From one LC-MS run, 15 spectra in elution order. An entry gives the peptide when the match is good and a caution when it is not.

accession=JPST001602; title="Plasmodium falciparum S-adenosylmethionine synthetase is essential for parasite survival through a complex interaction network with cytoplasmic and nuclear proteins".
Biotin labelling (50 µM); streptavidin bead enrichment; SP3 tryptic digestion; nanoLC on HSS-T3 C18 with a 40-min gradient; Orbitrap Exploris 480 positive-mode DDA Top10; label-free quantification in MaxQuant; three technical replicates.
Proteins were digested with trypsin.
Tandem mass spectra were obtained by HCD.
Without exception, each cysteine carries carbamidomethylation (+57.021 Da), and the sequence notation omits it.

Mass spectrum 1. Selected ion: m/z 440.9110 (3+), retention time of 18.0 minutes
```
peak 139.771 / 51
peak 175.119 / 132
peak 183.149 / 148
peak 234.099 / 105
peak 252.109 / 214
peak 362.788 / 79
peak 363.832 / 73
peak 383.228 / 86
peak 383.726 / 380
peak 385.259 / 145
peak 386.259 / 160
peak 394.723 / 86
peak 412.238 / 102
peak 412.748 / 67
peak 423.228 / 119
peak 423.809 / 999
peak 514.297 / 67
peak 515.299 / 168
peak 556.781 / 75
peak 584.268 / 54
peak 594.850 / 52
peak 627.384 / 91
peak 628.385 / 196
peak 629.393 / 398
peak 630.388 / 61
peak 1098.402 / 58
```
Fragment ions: none
Peptide matches: unassigned

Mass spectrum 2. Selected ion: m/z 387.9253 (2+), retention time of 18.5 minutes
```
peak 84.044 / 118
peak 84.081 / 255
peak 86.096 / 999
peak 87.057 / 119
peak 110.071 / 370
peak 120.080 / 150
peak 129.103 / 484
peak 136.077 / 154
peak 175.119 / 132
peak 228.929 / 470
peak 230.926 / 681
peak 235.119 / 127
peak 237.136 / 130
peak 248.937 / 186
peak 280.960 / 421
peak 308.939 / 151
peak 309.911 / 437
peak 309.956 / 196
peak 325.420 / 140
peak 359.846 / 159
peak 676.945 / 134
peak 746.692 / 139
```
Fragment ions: none
Peptide matches: none found

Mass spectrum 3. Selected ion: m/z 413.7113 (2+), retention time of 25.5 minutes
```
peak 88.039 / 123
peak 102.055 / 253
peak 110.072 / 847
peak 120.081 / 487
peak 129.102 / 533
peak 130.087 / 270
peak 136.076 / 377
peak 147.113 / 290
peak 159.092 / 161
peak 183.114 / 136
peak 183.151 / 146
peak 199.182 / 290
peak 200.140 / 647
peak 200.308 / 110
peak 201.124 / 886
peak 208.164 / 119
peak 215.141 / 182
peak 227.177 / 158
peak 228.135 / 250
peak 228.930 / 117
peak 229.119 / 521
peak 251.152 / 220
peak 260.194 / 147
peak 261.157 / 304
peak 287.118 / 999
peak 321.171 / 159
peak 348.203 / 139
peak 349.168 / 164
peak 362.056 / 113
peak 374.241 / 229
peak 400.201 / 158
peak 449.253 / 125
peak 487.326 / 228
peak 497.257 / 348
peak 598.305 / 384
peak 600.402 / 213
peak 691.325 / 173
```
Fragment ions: none
Peptide matches: no reliable match

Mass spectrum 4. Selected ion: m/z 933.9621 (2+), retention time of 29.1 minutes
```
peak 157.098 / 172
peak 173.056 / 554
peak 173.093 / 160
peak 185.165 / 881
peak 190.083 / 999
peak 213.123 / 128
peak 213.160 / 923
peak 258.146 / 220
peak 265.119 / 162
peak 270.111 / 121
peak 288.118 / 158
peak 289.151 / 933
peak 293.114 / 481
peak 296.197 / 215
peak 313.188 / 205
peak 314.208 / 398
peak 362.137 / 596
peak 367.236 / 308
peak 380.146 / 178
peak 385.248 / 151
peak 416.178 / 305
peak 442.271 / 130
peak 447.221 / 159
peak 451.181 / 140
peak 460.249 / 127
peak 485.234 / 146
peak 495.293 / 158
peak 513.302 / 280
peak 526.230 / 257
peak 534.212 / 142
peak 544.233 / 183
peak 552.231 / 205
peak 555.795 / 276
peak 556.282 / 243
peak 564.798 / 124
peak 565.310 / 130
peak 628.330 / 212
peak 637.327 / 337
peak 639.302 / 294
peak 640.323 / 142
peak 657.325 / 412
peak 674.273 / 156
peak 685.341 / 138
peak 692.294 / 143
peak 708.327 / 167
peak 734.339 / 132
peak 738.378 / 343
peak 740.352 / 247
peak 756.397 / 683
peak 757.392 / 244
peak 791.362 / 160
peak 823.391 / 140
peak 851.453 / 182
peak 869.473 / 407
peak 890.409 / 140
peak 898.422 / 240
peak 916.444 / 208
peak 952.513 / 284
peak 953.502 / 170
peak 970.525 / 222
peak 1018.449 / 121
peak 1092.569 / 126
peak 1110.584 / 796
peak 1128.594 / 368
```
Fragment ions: none
Peptide matches: unassigned

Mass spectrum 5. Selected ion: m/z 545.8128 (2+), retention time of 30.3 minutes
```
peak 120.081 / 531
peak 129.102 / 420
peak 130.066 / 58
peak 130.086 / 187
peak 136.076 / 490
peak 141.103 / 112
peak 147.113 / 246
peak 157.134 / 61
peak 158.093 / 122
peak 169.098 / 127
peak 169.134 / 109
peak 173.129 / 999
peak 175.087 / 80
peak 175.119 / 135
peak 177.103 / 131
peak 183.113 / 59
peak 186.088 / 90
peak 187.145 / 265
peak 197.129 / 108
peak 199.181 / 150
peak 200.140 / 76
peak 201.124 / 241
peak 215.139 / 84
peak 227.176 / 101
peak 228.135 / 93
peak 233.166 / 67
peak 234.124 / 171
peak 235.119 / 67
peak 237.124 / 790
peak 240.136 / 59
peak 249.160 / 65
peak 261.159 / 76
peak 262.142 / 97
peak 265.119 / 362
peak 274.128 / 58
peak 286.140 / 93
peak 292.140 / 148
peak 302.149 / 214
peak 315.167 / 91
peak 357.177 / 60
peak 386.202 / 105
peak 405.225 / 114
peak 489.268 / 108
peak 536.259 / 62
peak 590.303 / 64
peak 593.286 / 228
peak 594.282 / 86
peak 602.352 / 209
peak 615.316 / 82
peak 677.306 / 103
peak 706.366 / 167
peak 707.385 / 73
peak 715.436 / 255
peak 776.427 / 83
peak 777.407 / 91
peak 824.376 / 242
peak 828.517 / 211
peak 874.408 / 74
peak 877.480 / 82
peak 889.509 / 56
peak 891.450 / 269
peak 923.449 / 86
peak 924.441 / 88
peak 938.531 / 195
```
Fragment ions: 147.113 [y1 +K] | 262.142 [y2 +D] | 602.352 [y5 +NLI] | 715.436 [y6 +I] | 828.517 [y7 +I] | 489.268 [b4] | 129.102 [y1-H2O] | 130.086 [y1-NH3] | 120.081 [Imm-F]
Peptide matches:
  DFIINLIDK - 0.85
Precursor error: +3.7 ppm; Cleavages seen: 5 of 8; Order not fixed by the main ion series: D1-F2, N5-I7

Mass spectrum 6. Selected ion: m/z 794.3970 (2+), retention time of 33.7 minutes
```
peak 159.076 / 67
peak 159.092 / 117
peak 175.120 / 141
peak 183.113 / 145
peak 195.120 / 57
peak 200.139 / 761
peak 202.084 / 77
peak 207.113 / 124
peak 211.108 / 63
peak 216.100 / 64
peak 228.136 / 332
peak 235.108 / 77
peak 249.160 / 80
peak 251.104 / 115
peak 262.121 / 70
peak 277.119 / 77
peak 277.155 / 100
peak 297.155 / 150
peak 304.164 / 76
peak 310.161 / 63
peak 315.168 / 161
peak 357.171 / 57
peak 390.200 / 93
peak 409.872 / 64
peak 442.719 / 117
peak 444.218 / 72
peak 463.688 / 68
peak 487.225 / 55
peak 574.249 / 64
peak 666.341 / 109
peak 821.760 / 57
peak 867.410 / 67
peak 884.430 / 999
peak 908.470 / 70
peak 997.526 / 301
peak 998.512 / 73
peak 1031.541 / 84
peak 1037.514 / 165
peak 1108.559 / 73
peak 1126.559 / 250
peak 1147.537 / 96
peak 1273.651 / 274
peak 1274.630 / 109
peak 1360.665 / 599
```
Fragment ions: none
Peptide matches: unidentified

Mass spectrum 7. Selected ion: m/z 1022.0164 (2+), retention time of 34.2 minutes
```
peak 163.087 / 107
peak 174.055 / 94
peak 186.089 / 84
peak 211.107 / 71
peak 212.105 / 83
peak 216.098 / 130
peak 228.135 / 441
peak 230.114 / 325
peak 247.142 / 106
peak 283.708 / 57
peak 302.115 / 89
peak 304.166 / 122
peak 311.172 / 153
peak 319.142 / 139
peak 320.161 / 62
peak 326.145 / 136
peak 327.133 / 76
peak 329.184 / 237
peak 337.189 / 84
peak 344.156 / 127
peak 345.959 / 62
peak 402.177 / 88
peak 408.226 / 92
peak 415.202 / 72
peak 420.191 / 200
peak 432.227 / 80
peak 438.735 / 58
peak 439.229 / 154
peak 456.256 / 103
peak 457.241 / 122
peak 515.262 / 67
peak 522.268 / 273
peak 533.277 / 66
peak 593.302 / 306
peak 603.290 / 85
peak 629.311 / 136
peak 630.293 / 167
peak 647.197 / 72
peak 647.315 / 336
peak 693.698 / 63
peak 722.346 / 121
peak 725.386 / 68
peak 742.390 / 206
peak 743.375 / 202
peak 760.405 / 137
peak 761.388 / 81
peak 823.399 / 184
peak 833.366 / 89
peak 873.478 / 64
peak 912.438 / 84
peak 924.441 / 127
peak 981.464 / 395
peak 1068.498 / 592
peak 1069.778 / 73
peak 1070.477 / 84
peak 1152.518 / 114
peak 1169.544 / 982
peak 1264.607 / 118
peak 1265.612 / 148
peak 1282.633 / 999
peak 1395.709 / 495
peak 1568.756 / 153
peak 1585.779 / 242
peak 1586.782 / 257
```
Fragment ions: none
Peptide matches: unknown

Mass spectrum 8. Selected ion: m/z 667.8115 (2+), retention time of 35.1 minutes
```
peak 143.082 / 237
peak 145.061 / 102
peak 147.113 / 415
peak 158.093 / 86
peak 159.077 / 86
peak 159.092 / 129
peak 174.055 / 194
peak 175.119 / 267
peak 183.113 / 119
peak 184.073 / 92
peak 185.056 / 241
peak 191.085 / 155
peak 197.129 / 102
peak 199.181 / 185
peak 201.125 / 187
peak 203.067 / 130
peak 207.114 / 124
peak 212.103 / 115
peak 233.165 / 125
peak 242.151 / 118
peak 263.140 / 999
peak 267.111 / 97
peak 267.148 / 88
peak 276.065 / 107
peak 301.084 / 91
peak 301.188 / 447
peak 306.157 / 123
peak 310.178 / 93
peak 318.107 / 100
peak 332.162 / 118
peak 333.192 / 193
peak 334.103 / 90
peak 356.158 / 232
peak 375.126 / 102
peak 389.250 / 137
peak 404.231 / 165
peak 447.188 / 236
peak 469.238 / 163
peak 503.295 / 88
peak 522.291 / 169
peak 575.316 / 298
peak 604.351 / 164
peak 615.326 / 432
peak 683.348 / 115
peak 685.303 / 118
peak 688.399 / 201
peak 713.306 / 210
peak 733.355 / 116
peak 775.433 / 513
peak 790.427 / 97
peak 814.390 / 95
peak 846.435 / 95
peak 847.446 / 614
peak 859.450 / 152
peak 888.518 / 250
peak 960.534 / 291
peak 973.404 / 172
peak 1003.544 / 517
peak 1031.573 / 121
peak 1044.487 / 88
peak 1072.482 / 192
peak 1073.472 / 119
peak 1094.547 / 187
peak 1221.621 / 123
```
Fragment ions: none
Peptide matches: unassigned

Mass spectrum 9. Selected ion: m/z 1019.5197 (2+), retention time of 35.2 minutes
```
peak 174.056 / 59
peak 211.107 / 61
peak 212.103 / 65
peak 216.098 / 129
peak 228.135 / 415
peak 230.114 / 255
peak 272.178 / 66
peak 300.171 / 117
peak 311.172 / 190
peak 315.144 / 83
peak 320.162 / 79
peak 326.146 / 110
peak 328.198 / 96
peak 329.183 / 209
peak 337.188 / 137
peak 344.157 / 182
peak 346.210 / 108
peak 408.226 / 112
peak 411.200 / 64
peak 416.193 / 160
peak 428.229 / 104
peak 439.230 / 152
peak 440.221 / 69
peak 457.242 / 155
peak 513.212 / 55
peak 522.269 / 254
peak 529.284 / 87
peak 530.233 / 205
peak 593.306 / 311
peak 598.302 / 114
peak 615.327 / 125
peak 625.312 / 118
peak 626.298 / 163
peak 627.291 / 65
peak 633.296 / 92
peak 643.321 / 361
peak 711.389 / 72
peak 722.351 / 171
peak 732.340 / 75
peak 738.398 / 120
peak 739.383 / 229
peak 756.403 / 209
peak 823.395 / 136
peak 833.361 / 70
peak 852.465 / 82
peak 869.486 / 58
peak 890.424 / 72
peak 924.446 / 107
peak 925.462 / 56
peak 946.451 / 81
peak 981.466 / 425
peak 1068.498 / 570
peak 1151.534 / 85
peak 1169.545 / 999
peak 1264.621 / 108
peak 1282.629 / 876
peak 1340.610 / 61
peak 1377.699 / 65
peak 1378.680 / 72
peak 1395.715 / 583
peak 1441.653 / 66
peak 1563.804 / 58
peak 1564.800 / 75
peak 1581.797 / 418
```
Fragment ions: none
Peptide matches: unidentified

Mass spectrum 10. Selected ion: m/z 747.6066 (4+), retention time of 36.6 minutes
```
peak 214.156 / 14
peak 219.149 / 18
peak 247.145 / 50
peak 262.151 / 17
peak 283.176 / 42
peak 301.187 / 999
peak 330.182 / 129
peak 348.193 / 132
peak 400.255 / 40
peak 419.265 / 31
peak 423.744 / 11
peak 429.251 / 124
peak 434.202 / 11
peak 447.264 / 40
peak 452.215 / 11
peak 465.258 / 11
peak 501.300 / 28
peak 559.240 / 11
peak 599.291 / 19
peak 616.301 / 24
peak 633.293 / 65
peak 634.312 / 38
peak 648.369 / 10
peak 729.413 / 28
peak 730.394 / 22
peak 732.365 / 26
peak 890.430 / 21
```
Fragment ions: none
Peptide matches: no reliable match

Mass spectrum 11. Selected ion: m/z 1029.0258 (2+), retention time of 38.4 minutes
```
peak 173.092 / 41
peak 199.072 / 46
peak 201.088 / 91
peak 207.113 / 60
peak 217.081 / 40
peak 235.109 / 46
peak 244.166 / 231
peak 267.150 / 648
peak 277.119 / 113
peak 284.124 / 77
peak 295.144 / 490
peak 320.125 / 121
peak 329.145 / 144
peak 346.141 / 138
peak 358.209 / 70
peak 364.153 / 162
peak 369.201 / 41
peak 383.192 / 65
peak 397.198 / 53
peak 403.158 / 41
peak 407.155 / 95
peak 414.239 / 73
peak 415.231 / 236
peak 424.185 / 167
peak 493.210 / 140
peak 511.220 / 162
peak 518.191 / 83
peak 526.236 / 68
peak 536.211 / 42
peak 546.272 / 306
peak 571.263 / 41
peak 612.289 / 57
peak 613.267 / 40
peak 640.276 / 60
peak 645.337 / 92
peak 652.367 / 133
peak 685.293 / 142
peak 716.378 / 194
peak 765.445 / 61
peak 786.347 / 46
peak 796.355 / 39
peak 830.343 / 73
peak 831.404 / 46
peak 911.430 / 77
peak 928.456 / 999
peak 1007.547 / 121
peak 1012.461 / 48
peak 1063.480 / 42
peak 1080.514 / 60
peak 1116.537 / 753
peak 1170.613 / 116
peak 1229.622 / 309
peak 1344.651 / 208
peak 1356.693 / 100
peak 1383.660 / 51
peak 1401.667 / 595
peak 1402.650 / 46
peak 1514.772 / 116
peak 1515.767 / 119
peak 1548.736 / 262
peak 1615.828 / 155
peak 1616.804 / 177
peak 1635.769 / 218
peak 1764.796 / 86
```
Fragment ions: none
Peptide matches: not identified

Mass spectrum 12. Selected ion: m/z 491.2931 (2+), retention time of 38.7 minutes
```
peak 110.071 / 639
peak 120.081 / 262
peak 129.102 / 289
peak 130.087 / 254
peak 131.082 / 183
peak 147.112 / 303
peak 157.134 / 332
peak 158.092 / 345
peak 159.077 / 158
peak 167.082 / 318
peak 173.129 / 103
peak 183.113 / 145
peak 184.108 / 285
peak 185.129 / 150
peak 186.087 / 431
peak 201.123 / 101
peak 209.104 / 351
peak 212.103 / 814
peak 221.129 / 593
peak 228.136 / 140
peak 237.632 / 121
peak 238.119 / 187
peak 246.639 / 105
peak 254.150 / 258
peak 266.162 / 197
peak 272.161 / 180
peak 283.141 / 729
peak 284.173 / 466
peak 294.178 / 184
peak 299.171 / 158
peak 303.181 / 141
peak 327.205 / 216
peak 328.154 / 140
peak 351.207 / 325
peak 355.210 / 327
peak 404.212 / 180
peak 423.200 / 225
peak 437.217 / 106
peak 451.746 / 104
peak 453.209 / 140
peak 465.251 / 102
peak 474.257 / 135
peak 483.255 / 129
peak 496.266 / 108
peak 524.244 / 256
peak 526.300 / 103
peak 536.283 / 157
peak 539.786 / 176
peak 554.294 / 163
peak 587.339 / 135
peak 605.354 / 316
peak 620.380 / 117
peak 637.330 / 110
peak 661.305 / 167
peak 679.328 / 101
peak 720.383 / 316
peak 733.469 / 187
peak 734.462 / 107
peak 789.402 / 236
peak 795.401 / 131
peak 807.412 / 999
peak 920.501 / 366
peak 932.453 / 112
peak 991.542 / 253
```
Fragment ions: 147.112 [y1 +K] | 294.178 [y2 +F] | 620.380 [y5 +NVI] | 733.469 [y6 +L] | 129.102 [y1-H2O] | 130.087 [y1-NH3] | 221.129 [a2] | 120.081 [Imm-F]
Peptide matches:
  TFLNVIFK - 0.65

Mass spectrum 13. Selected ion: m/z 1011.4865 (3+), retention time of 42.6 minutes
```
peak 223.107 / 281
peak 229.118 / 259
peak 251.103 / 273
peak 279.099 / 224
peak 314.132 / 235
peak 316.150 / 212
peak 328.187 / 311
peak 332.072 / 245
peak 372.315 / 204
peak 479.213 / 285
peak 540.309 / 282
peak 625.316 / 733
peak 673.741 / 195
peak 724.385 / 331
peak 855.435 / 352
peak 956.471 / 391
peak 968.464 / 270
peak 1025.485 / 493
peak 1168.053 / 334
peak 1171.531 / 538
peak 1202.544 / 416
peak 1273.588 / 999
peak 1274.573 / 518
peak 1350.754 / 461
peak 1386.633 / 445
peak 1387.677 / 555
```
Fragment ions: 625.316 [y5] | 724.385 [y6 +V] | 855.435 [y7 +M] | 956.471 [y8 +T] | 1202.544 [y10 +DM] | 1273.588 [y11 +A] | 1171.531 [y20 2+] | 251.103 [b2 +YS] | 479.213 [b4 +ID] | 223.107 [a2] | 229.118 [internal ID] | 279.099 [internal YD] | 316.150 [internal SID] | 328.187 [internal DLV]
Peptide matches:
  YSIDLVYDELGNTYIADMTMVHQANR - 0.90
Precursor error: +10.6 ppm; Cleavages seen: 9 of 25; Order not fixed by the main ion series: Y1-S2, I3-D4, L5-V6, Y7-I15, D17-M18, H22-R26

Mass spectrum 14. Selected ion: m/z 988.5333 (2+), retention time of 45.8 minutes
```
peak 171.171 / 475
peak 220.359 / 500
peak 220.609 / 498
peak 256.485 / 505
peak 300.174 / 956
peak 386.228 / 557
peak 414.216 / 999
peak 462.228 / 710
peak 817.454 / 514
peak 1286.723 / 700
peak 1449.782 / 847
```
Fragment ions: 462.228 [y4] | 817.454 [y7 +IEL] | 1286.723 [y11] | 1449.782 [y12 +Y] | 300.174 [b2 +LW] | 414.216 [b3 +N] | 386.228 [a3]
Peptide matches:
  LWNIYINELIELSNNK - 0.90
Precursor error: +5.3 ppm; Cleavages seen: 6 of 15; Order not fixed by the main ion series: L1-W2, I6-L9, I10-L12, S13-K16

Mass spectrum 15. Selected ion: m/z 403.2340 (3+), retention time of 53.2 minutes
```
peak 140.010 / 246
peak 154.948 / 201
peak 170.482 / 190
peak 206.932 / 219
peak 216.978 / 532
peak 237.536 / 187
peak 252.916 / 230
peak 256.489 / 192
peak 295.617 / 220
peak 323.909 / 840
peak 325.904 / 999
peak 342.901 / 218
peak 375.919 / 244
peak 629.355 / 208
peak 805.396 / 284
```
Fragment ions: none
Peptide matches: no peptide assigned